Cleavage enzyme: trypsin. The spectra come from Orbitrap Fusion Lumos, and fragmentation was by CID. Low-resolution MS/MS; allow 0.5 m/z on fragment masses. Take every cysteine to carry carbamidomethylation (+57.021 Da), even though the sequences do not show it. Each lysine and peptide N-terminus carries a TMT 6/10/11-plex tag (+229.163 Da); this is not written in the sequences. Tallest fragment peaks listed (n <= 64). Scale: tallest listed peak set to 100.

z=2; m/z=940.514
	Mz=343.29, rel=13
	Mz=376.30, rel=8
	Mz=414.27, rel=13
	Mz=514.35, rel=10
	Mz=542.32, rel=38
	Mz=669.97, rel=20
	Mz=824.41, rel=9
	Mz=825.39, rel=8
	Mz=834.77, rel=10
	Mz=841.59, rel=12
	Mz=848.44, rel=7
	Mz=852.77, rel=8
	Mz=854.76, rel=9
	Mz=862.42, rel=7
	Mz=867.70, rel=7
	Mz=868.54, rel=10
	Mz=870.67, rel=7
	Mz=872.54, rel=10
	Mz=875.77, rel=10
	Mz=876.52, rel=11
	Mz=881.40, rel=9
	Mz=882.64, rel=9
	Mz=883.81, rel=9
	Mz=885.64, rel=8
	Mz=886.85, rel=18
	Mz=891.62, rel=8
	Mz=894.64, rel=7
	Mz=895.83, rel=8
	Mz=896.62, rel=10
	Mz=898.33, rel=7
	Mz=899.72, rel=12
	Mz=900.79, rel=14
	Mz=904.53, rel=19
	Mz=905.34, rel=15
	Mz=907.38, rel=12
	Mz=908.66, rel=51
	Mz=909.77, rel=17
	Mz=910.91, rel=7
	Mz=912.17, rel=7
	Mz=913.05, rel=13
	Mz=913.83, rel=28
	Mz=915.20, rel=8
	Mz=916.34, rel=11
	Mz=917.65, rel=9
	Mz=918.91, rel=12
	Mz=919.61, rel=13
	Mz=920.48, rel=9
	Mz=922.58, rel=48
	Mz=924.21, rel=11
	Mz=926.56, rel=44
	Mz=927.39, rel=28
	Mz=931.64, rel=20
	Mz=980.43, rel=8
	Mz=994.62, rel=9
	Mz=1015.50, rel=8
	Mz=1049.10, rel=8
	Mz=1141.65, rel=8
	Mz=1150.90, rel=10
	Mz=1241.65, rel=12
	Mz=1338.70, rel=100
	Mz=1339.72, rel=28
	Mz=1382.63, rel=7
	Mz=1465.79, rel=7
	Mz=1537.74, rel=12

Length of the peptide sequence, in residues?
Its length is 12 residues.

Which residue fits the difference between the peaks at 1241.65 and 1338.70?
Delta = 97.05; match: proline (P) (residue mass 97.05).

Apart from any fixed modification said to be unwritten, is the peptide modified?
None.

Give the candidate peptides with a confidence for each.
LAQPPEFYEEAK
Assignment confidence: firm, 99%

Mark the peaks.
376.30  y1
868.54  y5
1015.50  y6
1241.65  y8
1338.70  y9
669.97  y9(2+)
1537.74  y11
343.29  b1
414.27  b2
542.32  b3
848.44  b6-NH3
994.62  b7-H2O
514.35  a3
931.64  p-H2O(2+)
1339.72  y9 M+1

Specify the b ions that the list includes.
b1, b2 and b3.